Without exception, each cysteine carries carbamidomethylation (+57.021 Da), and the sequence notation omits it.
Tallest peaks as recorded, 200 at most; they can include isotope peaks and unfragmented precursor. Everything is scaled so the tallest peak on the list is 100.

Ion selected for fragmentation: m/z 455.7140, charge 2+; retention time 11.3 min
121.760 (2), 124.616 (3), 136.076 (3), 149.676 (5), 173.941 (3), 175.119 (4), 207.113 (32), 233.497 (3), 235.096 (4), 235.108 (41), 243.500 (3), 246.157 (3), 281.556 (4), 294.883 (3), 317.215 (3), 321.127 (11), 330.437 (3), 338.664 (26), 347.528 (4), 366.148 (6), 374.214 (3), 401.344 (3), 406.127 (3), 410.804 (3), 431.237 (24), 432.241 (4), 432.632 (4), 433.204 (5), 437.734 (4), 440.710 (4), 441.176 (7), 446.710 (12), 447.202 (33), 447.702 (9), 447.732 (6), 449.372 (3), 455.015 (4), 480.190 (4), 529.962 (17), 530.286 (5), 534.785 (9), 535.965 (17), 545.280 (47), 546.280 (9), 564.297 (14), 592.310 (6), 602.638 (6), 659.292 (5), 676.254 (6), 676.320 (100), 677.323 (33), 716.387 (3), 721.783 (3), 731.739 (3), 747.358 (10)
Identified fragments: 676.320 (y6), 545.280 (y5), 235.108 (b2), 677.323 (y6 M+1), 447.202 (precursor-NH3^2), 207.113 (a2), 338.664 (y6^2), 431.237 (y4), 446.710 (precursor-H2O^2), 747.358 (y7), 447.702 (precursor-NH3^2 M+1), 546.280 (y5 M+1), 366.148 (b3), 659.292 (y6-NH3), 480.190 (b4), 175.119 (y1), 432.241 (y4 M+1), 374.214 (y3), 136.076 (imm Y), 246.157 (y2)
Likeliest peptide: YAMNGQAR
Confidence in the match: 99%
Other contenders: none found
Chemical formula: C37H59N13O12S
Matched intensity: 69%
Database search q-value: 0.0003
Source protein: Pyruvate carboxylase (pycA, A0A0H3JRU9)
Location: 1046-1053
Precursor neutral mass: 909.413 Da
Cleavage: one end was not made by the enzyme
Residues the ladder does not order: none

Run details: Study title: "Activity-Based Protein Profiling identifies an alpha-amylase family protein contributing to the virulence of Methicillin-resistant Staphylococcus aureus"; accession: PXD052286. Sample organism: Staphylococcus aureus. Activity-based protein profiling was used to find active retaining glycosidases in methicillin-resistant Staphylococcus aureus as possible drug targets. Live USA300 JE2 cells were labelled with a cocktail of three biotinylated glycosidase probes or with DMSO vehicle, in three biological replicates, and the probe-bound proteins were enriched on streptavidin and identified by LC-MS/MS. Candidate enzymes were then tested by CRISPRi silencing for growth, biofilm formation and virulence. Sample conditions: strain: USA300 JE2; material: cells; medium: tryptic soy agar with 100 mM MgCl2; time: 24 h growth; extract: streptavidin enrichment of probe-labelled proteins. The protease used was trypsin. Tandem mass spectra were obtained on LTQ Orbitrap by means of CID fragmentation.